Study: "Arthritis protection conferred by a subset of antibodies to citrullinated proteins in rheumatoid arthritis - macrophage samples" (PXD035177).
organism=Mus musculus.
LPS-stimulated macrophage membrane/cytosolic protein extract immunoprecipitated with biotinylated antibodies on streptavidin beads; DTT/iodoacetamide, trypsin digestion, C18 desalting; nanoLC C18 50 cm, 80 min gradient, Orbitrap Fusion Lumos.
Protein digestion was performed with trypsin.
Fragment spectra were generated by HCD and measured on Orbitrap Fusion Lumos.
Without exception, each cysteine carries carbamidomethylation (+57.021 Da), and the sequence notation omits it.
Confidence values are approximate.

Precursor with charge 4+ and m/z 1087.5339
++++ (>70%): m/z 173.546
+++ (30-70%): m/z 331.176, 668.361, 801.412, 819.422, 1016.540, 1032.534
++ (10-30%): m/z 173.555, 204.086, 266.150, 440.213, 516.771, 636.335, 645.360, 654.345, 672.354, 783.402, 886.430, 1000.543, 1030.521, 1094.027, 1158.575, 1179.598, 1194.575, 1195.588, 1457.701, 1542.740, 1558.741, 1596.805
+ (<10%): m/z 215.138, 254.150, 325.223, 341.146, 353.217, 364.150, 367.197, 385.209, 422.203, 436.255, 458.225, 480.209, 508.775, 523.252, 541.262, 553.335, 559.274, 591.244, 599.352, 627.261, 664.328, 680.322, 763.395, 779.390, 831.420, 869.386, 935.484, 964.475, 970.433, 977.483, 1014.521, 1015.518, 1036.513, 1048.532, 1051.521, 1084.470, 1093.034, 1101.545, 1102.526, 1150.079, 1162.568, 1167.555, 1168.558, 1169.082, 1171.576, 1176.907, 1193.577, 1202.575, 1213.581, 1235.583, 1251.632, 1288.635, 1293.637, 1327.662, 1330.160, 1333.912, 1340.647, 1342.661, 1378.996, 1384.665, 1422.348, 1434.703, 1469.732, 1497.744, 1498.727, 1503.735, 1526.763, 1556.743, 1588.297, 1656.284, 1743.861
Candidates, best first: {"SSPSVTLFPPSSEELETNKATLVCTITDFYPGVVTVDW[Dioxidation]K": 0.40}
Peak assignments:
  254.150 int. PGV
  341.146 b4-H2O
  353.217 int. PGVV
  364.150 int. TDF
  385.209 int. PSVT
  440.213 b5-H2O
  458.225 b5
  480.209 y3
  516.771 y9++
  541.262 b6-H2O
  553.335 int. PGVVTV
  559.274 b6
  627.261 int. PPSSEE
  645.360 int. PSVTLF
  654.345 b7-H2O
  672.354 b7
  680.322 y5
  779.390 y6
  801.412 b8-H2O
  819.422 b8
  935.484 y8
  1014.521 y9-H2O
  1015.518 y9-NH3
  1032.534 y9
  1051.521 b20++
  1093.034 b21-H2O++
  1150.079 b22-NH3++
  1158.575 b22++
  1176.907 y31+++
  1195.588 y10
  1330.160 b25-NH3++
  1342.661 y11
  1457.701 y12
  1558.741 b15